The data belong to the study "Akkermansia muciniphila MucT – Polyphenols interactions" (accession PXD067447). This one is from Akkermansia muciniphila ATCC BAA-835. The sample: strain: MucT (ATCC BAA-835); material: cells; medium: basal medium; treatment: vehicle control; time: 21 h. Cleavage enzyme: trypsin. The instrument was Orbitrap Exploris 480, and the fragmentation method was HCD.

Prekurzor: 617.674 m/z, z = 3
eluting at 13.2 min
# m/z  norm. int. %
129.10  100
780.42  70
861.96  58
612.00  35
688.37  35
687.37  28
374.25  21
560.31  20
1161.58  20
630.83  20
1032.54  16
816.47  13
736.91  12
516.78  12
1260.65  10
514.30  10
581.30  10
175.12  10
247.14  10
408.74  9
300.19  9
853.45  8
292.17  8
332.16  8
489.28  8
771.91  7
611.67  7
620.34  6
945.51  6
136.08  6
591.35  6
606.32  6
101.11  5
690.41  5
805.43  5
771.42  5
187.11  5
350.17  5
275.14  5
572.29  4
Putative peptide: KYSVLVESEKQADKAR
Match probability: 99%
PTMs: none; Elemental formula: C80H135N23O27; Calculated monoisotopic mass: 1849.9898 Da; Explained intensity: 79%; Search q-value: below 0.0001; Protein: glycine--tRNA ligase (Amuc_1774, B2UMN6); Position in protein: 134-149; Protein's organism: Akkermansia muciniphila; Precursor neutral mass: 1850.000 Da; Order not fixed by the main ion series: K14-A15
Interpreted peaks:
ion	m/z
a1	101.11
immonium Y	136.08
y1	175.12
int SV	187.11
b2-NH3	275.14
b2	292.17
int SVL	300.19
int YSV-H2O	332.16
int YSV	350.17
y3	374.25
y7^2	408.74
y4	489.28
y9^2	516.78
y5	560.31
y10-H2O^2	572.29
y10^2	581.30
b5	591.35
p-H2O^3	611.67
p-NH3^3	612.00
y11^2	630.83
y12^2	687.37
y6	688.37
b6	690.41
y13^2	736.91
y14-H2O^2	771.42
y14-NH3^2	771.91
y14^2	780.42
y7	816.47
y15-NH3^2	853.45
y15^2	861.96
y8	945.51
y9	1032.54
y10	1161.58
y11	1260.65